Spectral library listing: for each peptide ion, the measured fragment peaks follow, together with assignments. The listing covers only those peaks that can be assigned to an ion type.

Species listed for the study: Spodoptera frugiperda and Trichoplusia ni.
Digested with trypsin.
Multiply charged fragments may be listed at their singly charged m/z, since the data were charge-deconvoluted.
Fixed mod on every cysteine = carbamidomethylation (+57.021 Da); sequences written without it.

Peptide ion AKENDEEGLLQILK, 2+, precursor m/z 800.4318
129.10 : 100 [y_1-H2O]
130.09 : 13 [y_1-NH3]
147.11 : 24 [y_1]
183.11 : 5 [b_2-NH3]
199.18 : 4 [internal LL-CO]
200.14 : 23 [b_2]
214.16 : 3 [internal LQ-CO]
226.08 : 3 [internal EN-H2O]
227.18 : 3 [internal LL]
242.15 : 11 [internal LQ]
242.19 : 4 [y_2-H2O]
244.09 : 3 [internal EN]
260.20 : 22 [y_2]
311.17 : 6 [b_3-H2O]
329.18 : 13 [b_3]
355.23 : 6 [internal LLQ]
373.28 : 11 [y_3]
412.26 : 2 [internal GLLQ]
443.22 : 2 [b_4]
483.33 : 2 [y_4-H2O]
484.32 : 5 [y_4-NH3]
501.34 : 11 [y_4]
558.25 : 4 [b_5]
614.42 : 9 [y_5]
784.53 : 12 [y_7]
816.34 : 2 [b_7]
873.35 : 3 [b_8]
913.57 : 9 [y_8]
958.45 : 3 [a_9]
968.44 : 2 [b_9-H2O]
969.43 : 2 [b_9-NH3]
986.44 : 14 [b_9]
1042.62 : 9 [y_9]
1081.52 : 4 [b_10-H2O]
1099.53 : 14 [b_10]
1157.65 : 7 [y_10]
1209.57 : 5 [b_11-H2O]
1227.59 : 12 [b_11]
1254.66 : 2 [y_11-NH3]
1271.68 : 11 [y_11]
1322.67 : 2 [b_12-H2O]
1340.68 : 5 [b_12]
1382.73 : 2 [y_12-H2O]
1383.71 : 2 [y_12-NH3]
1400.73 : 13 [y_12]
1528.82 : 4 [y_13]
Match confidence: 0.99

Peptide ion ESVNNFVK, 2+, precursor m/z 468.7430
120.08 : 36 [imm(F)]
129.10 : 52 [y_1-H2O]
130.09 : 71 [y_1-NH3]
147.11 : 100 [y_1]
159.11 : 28 [internal SV-CO]
169.10 : 6 [internal SV-H2O]
186.12 : 3 [internal VN-CO]
187.11 : 6 [internal SV]
189.09 : 22 [a_2]
199.07 : 35 [b_2-H2O]
201.10 : 3 [internal NN-CO]
214.12 : 18 [internal VN]
217.08 : 10 [b_2]
219.15 : 9 [internal FV-CO]
228.17 : 5 [y_2-H2O]
229.09 : 54 [internal NN]
234.12 : 11 [internal NF-CO]
246.18 : 40 [y_2]
247.14 : 3 [internal FV]
262.12 : 16 [internal NF]
298.14 : 7 [b_3-H2O]
328.16 : 12 [internal VNN]
361.19 : 11 [internal NFV]
376.16 : 62 [internal NNF]
393.25 : 27 [y_3]
412.19 : 5 [b_4-H2O]
475.23 : 15 [internal VNNF]
490.26 : 9 [y_4-NH3]
507.29 : 28 [y_4]
526.22 : 12 [b_5-H2O]
604.31 : 32 [y_5-NH3]
621.33 : 77 [y_5]
673.29 : 12 [b_6-H2O]
703.38 : 4 [y_6-NH3]
720.40 : 18 [y_6]
807.43 : 8 [y_7]
Match confidence: 0.99

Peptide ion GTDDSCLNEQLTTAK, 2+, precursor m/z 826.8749
129.10 : 34 [y_1-H2O]
130.09 : 24 [y_1-NH3]
131.08 : 39 [a_2]
133.04 : 23 [imm(C(cam))]
141.07 : 52 [b_2-H2O]
147.11 : 50 [y_1]
159.08 : 46 [b_2]
175.07 : 15 [internal DS-CO]
185.06 : 8 [internal DS-H2O]
199.07 : 12 [internal TD-H2O]
200.14 : 10 [y_2-H2O]
203.07 : 18 [internal DS]
217.08 : 15 [internal TD]
218.15 : 50 [y_2]
228.13 : 7 [internal LN]
231.06 : 24 [internal DD]
242.15 : 5 [internal QL]
244.09 : 12 [internal NE]
248.07 : 20 [internal SC]
256.09 : 51 [b_3-H2O]
258.11 : 7 [internal EQ]
300.08 : 13 [internal DDS-H2O]
314.10 : 8 [internal TDD-H2O]
318.09 : 15 [internal DDS]
319.20 : 74 [y_3]
332.11 : 16 [internal TDD]
345.09 : 11 [internal DSC-H2O]
363.10 : 9 [internal DSC]
371.12 : 18 [b_4-H2O]
372.15 : 21 [internal NEQ]
389.13 : 20 [b_4]
402.23 : 7 [y_4-H2O]
419.14 : 7 [internal TDDS]
420.25 : 97 [y_4]
458.15 : 18 [b_5-H2O]
476.16 : 14 [b_5]
485.24 : 14 [internal LNEQ]
533.33 : 47 [y_5]
618.18 : 8 [b_6-H2O]
643.38 : 5 [y_6-H2O]
644.36 : 16 [y_6-NH3]
661.39 : 33 [y_6]
772.42 : 11 [y_7-H2O]
790.43 : 36 [y_7]
887.45 : 15 [y_8-NH3]
904.47 : 100 [y_8]
1017.56 : 52 [y_9]
1160.57 : 8 [y_10-NH3]
1177.59 : 33 [y_10]
1246.60 : 5 [y_11-H2O]
1264.62 : 23 [y_11]
1379.65 : 5 [y_12]
1380.66 : 6 [y_12 isotope]
Match confidence: 0.99